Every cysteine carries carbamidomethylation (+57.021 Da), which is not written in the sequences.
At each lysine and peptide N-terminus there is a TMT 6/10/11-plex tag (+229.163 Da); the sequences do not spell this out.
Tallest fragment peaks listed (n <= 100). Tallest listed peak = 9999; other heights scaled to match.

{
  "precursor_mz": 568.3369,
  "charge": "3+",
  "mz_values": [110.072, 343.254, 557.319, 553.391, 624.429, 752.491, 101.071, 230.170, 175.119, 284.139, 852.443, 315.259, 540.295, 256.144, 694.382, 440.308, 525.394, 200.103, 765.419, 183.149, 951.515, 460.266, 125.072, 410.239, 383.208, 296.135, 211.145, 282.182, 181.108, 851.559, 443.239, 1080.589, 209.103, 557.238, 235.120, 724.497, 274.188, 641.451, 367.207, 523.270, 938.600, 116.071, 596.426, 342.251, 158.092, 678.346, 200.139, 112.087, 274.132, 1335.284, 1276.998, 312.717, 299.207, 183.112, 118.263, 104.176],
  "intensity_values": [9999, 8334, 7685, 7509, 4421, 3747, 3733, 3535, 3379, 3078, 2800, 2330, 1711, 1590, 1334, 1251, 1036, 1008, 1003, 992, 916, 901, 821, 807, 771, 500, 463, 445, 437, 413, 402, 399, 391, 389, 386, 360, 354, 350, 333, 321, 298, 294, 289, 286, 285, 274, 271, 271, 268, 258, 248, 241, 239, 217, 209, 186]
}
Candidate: LPLAQVSAHPWVR
Confidence: confident, 99%
Modifications: only the fixed ones; Calculated monoisotopic mass: 1701.9881 Da; Error: +0.4 ppm; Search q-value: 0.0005; Protein's organism: Homo sapiens; Precursor neutral mass: 1701.989 Da
Matched peaks: 101.071 immonium Q, 110.072 immonium H, 112.087 immonium R-17, 158.092 y1-17, 175.119 y1, 181.108 internal AH-28, 183.149 internal PL-28, 200.103 internal AQ, 209.103 internal AH, 211.145 internal PL, 230.170 intact tag, 235.120 internal HP, 256.144 internal PW-28, 274.188 y2, 282.182 internal PLA, 284.139 internal PW, 296.135 internal SAH, 315.259 a1, 343.254 b1, 383.208 y6^2, 410.239 internal PLAQ, 440.308 b2, 443.239 y3-17, 460.266 y3, 525.394 a3, 540.295 y9^2, 553.391 b3, 557.319 y4, 624.429 b4, 694.382 y5, 724.497 a5, 752.491 b5, 765.419 y6, 851.559 b6, 852.443 y7, 938.600 b7, 951.515 y8

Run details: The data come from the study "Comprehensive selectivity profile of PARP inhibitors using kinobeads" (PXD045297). The sample was sourced from Homo sapiens. Conditions of this sample: material: lysate mix of HEK293, K-562, HepG2 cells and placenta; method: kinobeads pull-down, TMT labelled. Digestion enzyme: trypsin.